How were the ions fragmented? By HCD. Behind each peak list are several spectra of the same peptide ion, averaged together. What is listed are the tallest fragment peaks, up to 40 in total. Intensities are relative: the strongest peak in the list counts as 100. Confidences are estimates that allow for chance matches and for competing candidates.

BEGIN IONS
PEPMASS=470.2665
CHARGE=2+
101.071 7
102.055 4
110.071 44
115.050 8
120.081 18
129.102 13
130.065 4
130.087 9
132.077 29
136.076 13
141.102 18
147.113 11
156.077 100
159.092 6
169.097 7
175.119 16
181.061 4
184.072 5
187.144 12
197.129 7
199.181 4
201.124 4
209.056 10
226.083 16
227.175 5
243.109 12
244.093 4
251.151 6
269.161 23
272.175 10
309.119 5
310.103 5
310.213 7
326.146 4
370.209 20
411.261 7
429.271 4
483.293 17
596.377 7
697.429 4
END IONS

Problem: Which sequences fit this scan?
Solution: NQTLLTLH
Estimated confidence: 99%
Runners-up: nothing close

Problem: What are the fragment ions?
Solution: 156.08 (y1 +H); 269.16 (y2 +L); 370.21 (y3 +T); 483.29 (y4 +L); 596.38 (y5 +L); 697.43 (y6 +T); 243.11 (b2 +NQ); 251.15 (y2-H2O); 226.08 (b2-NH3); 326.15 (b3-H2O); 199.18 (int. LL-CO); 227.18 (int. LL); 429.27 (int. TLLT); 101.07 (immonium Q); 110.07 (immonium H)